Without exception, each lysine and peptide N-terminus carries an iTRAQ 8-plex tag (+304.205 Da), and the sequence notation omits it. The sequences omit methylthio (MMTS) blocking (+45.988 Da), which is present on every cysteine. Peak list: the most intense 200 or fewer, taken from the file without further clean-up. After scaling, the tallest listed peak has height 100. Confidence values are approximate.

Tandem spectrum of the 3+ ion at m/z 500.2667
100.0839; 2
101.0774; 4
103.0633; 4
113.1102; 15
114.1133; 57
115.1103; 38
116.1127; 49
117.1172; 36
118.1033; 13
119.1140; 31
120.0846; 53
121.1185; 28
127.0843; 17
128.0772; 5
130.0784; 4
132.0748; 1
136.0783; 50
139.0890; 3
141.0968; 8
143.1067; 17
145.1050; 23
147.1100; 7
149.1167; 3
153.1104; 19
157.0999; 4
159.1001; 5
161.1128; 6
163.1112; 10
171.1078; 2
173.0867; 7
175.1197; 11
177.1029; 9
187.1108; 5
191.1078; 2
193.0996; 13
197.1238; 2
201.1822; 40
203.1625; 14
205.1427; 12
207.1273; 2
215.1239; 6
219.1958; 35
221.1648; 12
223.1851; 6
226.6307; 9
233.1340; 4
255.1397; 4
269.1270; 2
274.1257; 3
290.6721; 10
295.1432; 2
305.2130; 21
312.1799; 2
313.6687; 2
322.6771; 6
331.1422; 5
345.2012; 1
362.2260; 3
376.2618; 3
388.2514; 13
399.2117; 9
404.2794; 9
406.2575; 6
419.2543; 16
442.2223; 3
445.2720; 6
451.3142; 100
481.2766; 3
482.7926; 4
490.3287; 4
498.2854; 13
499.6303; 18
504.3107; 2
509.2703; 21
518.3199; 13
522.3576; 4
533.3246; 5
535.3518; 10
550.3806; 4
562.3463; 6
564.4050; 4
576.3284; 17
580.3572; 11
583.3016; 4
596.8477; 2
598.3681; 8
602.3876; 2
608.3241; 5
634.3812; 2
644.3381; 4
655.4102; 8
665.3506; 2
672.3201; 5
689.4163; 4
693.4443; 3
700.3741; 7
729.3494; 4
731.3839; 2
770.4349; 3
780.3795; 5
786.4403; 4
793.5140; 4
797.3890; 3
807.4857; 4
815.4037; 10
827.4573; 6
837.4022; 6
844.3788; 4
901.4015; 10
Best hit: M(ox)GYGDGFK [very strong]
PTMs: oxidation on M1; Formula: C53[13C]14H103N15[15N]2O19S; Calculated monoisotopic mass: 1497.7747 Da; Precursor error: +2.4 ppm; Explained intensity: 44%; Bonds covered: 6 of 7; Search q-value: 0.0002; Neutral mass: 1497.778 Da
Ions assigned: 451.3142 y1; 114.1133 reporter; 136.0783 immonium Y; 116.1127 reporter; 115.1103 reporter; 117.1172 reporter; 119.1140 reporter; 121.1185 reporter; 509.2703 b2; 305.2130 whole tag; 113.1102 reporter; 118.1033 reporter; 901.4015 b6; 655.4102 y3; 827.4573 y5; 837.4022 b6-CH4SO; 445.2720 b2-CH4SO; 672.3201 b3; 780.3795 b5-CH4SO; 644.3381 a3; 844.3788 b5; 729.3494 b4; 770.4349 y4; 481.2766 a2; 665.3506 b4-CH4SO

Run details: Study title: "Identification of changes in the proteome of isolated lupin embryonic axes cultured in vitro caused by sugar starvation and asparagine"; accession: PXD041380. Species listed for the study: Lupinus albus and Lupinus mutabilis. The study asks how sugar starvation and asparagine feeding change the proteome of lupin embryonic axes, with a focus on lipid breakdown, peroxisomes and autophagy. Embryonic axes of white lupin and Andean lupin were isolated from imbibed seeds and cultured for 96 h in the dark on Heller medium with or without 60 mM sucrose, each with or without 35 mM asparagine. Proteins were compared by multiplexed iTRAQ labelling in three independent experiments. Conditions of this sample: material: embryonic axes; time: 96 h in vitro culture; medium: Heller medium. The sample was digested using trypsin. Instrument = Q Exactive.